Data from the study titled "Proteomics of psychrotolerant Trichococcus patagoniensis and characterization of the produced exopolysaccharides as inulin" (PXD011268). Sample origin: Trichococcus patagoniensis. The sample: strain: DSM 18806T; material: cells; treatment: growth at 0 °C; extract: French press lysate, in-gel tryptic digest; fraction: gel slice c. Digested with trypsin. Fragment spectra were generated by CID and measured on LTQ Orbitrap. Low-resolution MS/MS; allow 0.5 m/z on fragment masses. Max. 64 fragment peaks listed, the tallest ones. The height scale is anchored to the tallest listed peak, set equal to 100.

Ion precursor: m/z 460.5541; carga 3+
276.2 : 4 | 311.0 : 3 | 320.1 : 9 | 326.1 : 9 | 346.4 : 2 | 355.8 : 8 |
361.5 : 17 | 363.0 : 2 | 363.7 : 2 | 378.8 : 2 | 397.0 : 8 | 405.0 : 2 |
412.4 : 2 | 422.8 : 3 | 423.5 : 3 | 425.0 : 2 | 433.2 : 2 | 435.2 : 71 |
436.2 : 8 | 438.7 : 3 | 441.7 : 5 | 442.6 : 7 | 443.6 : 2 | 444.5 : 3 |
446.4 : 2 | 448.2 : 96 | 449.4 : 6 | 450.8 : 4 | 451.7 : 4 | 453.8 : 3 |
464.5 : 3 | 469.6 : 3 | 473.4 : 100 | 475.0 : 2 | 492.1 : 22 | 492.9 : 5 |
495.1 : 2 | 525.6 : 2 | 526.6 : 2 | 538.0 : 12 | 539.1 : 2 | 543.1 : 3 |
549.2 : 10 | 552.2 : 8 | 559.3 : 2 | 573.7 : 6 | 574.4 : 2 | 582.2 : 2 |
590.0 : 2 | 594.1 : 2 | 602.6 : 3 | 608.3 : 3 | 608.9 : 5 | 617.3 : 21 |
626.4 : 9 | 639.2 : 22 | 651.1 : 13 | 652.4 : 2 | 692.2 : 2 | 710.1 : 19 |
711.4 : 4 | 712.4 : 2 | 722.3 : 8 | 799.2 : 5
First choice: YRDYRNDYSK
P(correct): 98%
Could also be: none found
PTMs: none; Formula: C60H86N18O20; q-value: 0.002; Protein match: Nucleotidyltransferase-like protein (C8U37_11127, A0A2T5IJF3); Protein's organism: Trichococcus patagoniensis; Precursor neutral mass: 1378.640 Da; Residues the ladder does not order: Y1-R2, Y4-R5, N6-D7
Fragment assignments:
397.0 → y3
626.4 → y5
473.4 → y7++
320.1 → b2
435.2 → b3
492.1 → b7++
573.7 → b8++
617.3 → b9++
436.2 → b3 isotope